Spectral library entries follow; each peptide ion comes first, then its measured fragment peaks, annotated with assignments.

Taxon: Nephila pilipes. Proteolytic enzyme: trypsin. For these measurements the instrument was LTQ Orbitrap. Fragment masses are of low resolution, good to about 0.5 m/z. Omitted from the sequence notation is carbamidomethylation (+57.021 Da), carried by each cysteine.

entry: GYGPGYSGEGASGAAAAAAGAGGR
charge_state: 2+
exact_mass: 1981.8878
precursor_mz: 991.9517
masses: [417.22, 488.18, 559.36, 577.25, 595.33, 630.48, 701.41, 772.39, 843.48, 850.33, 853.64, 882.15, 900.48, 973.87, 1047.48, 1058.50, 1060.74, 1115.32, 1145.36, 1193.68, 1211.54, 1264.23, 1301.39, 1331.60, 1335.44, 1336.78, 1353.18, 1388.74, 1406.23, 1407.46, 1424.64, 1478.53, 1495.34, 1548.27, 1551.56, 1566.52, 1693.53, 1744.85, 1926.06, 1964.46]
heights: [11.1, 28.2, 22.0, 10.8, 6.5, 23.0, 19.4, 23.8, 7.8, 9.5, 67.8, 100.0, 22.2, 31.4, 5.8, 6.1, 6.0, 14.2, 15.6, 7.1, 10.3, 10.5, 16.8, 8.5, 9.2, 10.1, 11.6, 46.7, 6.4, 7.0, 11.5, 6.6, 14.6, 7.2, 7.5, 21.0, 13.1, 18.4, 6.0, 8.6]
ann: ["y5", "y6", "y7", "b6-H2O", "b6", "y8", "y9", "y10", "y11", "b9-H2O", "y21++", "y22++", "y12", null, null, "y14", null, "y15", null, "b14-H2O", "b14", null, "y17", null, "b16-H2O", null, null, "y18", null, "b17-NH3", "b17", "b18-NH3", null, null, "y19", "b19", null, "y22-H2O", "y23", null]
Posterior probability: 99%

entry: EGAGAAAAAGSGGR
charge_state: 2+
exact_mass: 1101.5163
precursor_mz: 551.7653
masses: [221.23, 289.32, 296.24, 297.06, 339.95, 367.99, 376.33, 386.13, 433.27, 434.25, 439.01, 457.26, 498.18, 503.79, 504.44, 505.27, 510.10, 524.36, 528.22, 532.41, 533.88, 535.08, 541.84, 542.70, 575.40, 581.10, 599.10, 634.50, 646.35, 652.18, 670.27, 674.53, 709.49, 717.44, 718.44, 788.70, 796.15, 814.43, 845.45, 909.29]
heights: [6.1, 22.5, 7.7, 16.7, 9.5, 33.9, 18.2, 17.4, 100.0, 7.2, 43.2, 13.4, 10.8, 23.0, 43.9, 11.0, 56.2, 5.9, 13.0, 9.3, 54.7, 5.1, 9.0, 32.7, 85.5, 40.8, 12.3, 5.7, 64.7, 39.6, 36.2, 5.4, 12.4, 80.6, 10.6, 15.3, 7.8, 8.6, 11.4, 4.9]
ann: [null, "y3", null, "b4-H2O", null, null, "y4", "b5", "y5", "y5 M+1", null, "b6", null, null, "y6", "y6 M+1", null, null, "b7", null, null, null, null, "precursor-H2O++", "y7", null, "b8", null, "y8", null, "b9", null, "b10-H2O", "y9", "y9 M+1", "y10", null, "b11", "y11", null]
Posterior probability: 99%